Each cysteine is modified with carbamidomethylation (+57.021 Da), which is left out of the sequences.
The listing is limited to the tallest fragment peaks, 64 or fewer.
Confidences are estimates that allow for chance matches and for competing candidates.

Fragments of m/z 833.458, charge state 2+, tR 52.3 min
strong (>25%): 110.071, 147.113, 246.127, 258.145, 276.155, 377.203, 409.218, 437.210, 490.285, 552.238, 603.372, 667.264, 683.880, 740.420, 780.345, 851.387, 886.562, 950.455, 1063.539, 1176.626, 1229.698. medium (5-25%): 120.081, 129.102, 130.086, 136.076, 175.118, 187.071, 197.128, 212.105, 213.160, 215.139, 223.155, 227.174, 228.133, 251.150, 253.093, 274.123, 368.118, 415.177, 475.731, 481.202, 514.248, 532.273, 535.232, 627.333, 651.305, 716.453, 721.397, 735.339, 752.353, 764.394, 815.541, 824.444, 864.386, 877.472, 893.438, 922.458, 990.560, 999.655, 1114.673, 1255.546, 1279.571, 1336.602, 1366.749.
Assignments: 147.113 y1 +K | 276.155 y2 +E | 377.203 y3 +T | 490.285 y4 +L | 603.372 y5 +L | 716.453 y6 +I | 886.562 y8 +AV | 999.655 y9 +I | 1114.673 y10 +D | 1229.698 y11 +D | 1366.749 y12 +H | 683.880 y12++ | 740.420 y13++ +L | 187.071 b2 +GE | 437.210 b4 +LH | 552.238 b5 +D | 667.264 b6 +D | 780.345 b7 +I | 851.387 b8 +A | 950.455 b9 +V | 475.731 b9++ | 1063.539 b10 +I | 532.273 b10++ | 1176.626 b11 +L | 129.102 y1-H2O | 130.086 y1-NH3 | 258.145 y2-H2O | 409.218 a4 | 752.353 a7 | 922.458 a9 | 824.444 precursor-H2O++ | 197.128 int. LT-H2O | 213.160 int. VI | 215.139 int. LT | 223.155 int. LH-CO | 227.174 int. IL | 251.150 int. LH | 253.093 int. HD | 368.118 int. HDD | 481.202 int. LHDD | 110.071 imm(H)
Proposed peptide: GELHDDIAVILLTEK
Certainty: confident
Mods: none | Chemical formula: C74H124N18O25 | Calculated monoisotopic mass: 1664.8985 Da | Cleavages seen: 13 of 14 | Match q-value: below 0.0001 | Organism: Bos taurus | Measured neutral mass: 1664.901 Da | Stretches of unproven order: G1-E2

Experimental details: The sample is from Bos taurus. Cleaved with trypsin. Which instrument and fragmentation? Q Exactive HF and HCD.